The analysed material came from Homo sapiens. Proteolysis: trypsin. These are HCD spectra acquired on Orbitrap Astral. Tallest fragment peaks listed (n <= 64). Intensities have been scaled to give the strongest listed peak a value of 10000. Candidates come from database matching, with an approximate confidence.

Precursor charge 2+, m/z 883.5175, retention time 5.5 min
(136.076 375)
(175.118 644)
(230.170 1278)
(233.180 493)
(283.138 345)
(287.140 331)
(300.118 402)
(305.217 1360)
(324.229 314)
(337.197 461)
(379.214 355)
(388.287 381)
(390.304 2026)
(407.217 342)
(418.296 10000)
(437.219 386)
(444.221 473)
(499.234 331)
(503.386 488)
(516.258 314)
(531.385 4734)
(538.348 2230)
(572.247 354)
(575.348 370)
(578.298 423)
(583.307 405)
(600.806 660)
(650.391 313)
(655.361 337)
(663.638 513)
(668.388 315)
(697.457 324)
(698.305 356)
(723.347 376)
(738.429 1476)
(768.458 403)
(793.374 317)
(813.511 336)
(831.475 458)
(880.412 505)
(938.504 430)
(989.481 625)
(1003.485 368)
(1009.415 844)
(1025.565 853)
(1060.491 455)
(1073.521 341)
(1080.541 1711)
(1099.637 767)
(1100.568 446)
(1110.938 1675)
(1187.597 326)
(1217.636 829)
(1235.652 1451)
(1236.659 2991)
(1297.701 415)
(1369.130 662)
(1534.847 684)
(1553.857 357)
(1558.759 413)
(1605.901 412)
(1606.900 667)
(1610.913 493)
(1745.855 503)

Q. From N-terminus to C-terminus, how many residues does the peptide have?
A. The peptide is 11 residues long.

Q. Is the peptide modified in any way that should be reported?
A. Yes - a TMTpro tag on the N-terminus and a TMTpro tag on K11.

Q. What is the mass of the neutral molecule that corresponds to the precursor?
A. With 1.00728 as the proton mass, (m/z − 1.00728) × 2 = 1765.020 Da.

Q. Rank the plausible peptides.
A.
* (tmtpro)-LIPNASQAESK(tmtpro), 99%

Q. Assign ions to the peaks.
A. 283.138 internal PNA, 390.304 a1, 418.296 b1, 503.386 a2, 531.385 b2, 538.348 y2, 738.429 y4, 813.511 b5, 1099.637 b8, 1217.636 y9-H2O, 1235.652 y9, 1297.701 b10-H2O

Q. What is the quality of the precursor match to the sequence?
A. The computed m/z is 883.5188; the error is therefore -1.5 ppm.

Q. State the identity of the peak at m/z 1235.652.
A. The ion at m/z 1235.652 is y9, corresponding to the last 9 residues (PNASQAESK), charge 1+.

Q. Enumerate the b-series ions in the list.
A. b1, b2, b5 and b8.